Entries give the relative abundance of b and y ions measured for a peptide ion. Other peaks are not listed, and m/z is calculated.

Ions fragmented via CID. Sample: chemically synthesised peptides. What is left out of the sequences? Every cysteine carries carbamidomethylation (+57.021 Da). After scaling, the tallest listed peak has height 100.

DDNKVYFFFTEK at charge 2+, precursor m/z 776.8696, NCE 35
1406.626 = 5 <b11>;
1322.678 = 1 <y10>;
1277.584 = 2 <b10>;
1208.635 = 5 <y9>;
1176.536 = 4 <b9>;
1080.540 = 67 <y8>;
1029.468 = 4 <b8>;
981.472 = 100 <y7>;
882.399 = 6 <b7>;
818.408 = 24 <y6>;
735.331 = 11 <b6>;
719.356 = 19 <y11²⁺>;
703.817 = 1 <b11²⁺>;
671.340 = 18 <y5>;
661.843 = 37 <y10²⁺>;
639.295 = 1 <b10²⁺>;
604.821 = 5 <y9²⁺>;
572.267 = 30 <b5>;
540.774 = 1 <y8²⁺>;
524.271 = 9 <y4>;
491.239 = 1 <y7²⁺>;
473.199 = 9 <b4>;
441.703 = 1 <b7²⁺>;
377.203 = 5 <y3>;
368.169 = 1 <b6²⁺>;
345.104 = 3 <b3>;
276.155 = 1 <y2>;
231.061 = 1 <b2>

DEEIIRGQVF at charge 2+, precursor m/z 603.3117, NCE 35
1040.537 = 22 <b9>;
961.547 = 7 <y8>;
941.469 = 33 <b8>;
832.504 = 10 <y7>;
813.410 = 2 <b7>;
756.389 = 25 <b6>;
719.420 = 28 <y6>;
606.336 = 1 <y5>;
600.288 = 1 <b5>;
545.798 = 1 <y9²⁺>;
520.772 = 100 <b9²⁺>;
487.203 = 22 <b4>;
481.277 = 3 <y8²⁺>;
471.238 = 12 <b8²⁺>;
450.235 = 10 <y4>;
416.756 = 1 <y7²⁺>;
407.209 = 1 <b7²⁺>;
393.213 = 1 <y3>;
378.698 = 1 <b6²⁺>;
374.119 = 18 <b3>;
360.214 = 1 <y6²⁺>;
265.155 = 15 <y2>;
245.077 = 8 <b2>

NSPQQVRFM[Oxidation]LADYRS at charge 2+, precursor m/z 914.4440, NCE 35
1566.737 = 1 <b13>;
1403.674 = 81 <b12>;
1288.647 = 2 <b11>;
1273.636 = 1 <y10>;
1217.609 = 1 <b10>;
1174.567 = 1 <y9>;
1104.526 = 1 <b9>;
1018.466 = 2 <y8>;
957.490 = 1 <b8>;
871.398 = 6 <y7>;
861.923 = 14 <b14²⁺>;
857.422 = 3 <y14²⁺>;
813.906 = 3 <y13²⁺>;
810.422 = 4 <b7>;
765.380 = 1 <y12²⁺>;
724.362 = 2 <y6>;
702.340 = 1 <b12²⁺>;
701.351 = 1 <y11²⁺>;
654.321 = 1 <b6>;
637.322 = 2 <y10²⁺>;
611.278 = 2 <y5>;
609.308 = 1 <b10²⁺>;
587.787 = 1 <y9²⁺>;
555.252 = 1 <b5>;
540.241 = 2 <y4>;
479.249 = 1 <b8²⁺>;
436.203 = 1 <y7²⁺>;
427.194 = 1 <b4>;
425.214 = 100 <y3>;
299.135 = 1 <b3>;
262.151 = 1 <y2>

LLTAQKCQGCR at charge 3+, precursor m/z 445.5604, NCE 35
1007.451 = 1 <y8>;
943.503 = 1 <b8>;
936.414 = 1 <y7>;
815.444 = 1 <b7>;
808.355 = 1 <y6>;
680.260 = 1 <y5>;
655.414 = 1 <b6>;
611.295 = 4 <y10²⁺>;
580.781 = 1 <b10²⁺>;
554.753 = 100 <y9²⁺>;
527.319 = 1 <b5>;
520.230 = 1 <y4>;
504.229 = 9 <y8²⁺>;
472.255 = 1 <b8²⁺>;
468.711 = 8 <y7²⁺>;
408.226 = 2 <b7²⁺>;
404.681 = 2 <y6²⁺>;
399.260 = 2 <b4>;
392.171 = 2 <y3>;
340.634 = 2 <y5²⁺>;
335.150 = 1 <y2>;
328.223 = 3 <b3>;
328.211 = 3 <b6²⁺>;
260.618 = 1 <y4²⁺>;
227.175 = 16 <b2>;
196.589 = 1 <y3²⁺>;
175.119 = 1 <y1>;
168.078 = 1 <y2²⁺>

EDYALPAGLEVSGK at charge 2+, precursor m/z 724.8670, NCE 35
1319.684 = 1 <y13>;
1302.621 = 1 <b13>;
1245.600 = 1 <b12>;
1204.657 = 1 <y12>;
1158.568 = 1 <b11>;
1059.499 = 1 <b10>;
1041.594 = 4 <y11>;
970.557 = 10 <y10>;
930.457 = 1 <b9>;
857.473 = 100 <y9>;
817.373 = 1 <b8>;
760.420 = 2 <y8>;
760.351 = 2 <b7>;
689.383 = 3 <y7>;
689.314 = 3 <b6>;
660.346 = 1 <y13²⁺>;
632.361 = 1 <y6>;
602.832 = 2 <y12²⁺>;
592.261 = 31 <b5>;
521.301 = 1 <y11²⁺>;
519.277 = 2 <y5>;
485.782 = 1 <y10²⁺>;
479.177 = 5 <b4>;
429.240 = 1 <y9²⁺>;
408.140 = 2 <b3>;
390.235 = 5 <y4>;
345.195 = 1 <y7²⁺>;
291.166 = 1 <y3>;
245.077 = 1 <b2>;
204.134 = 1 <y2>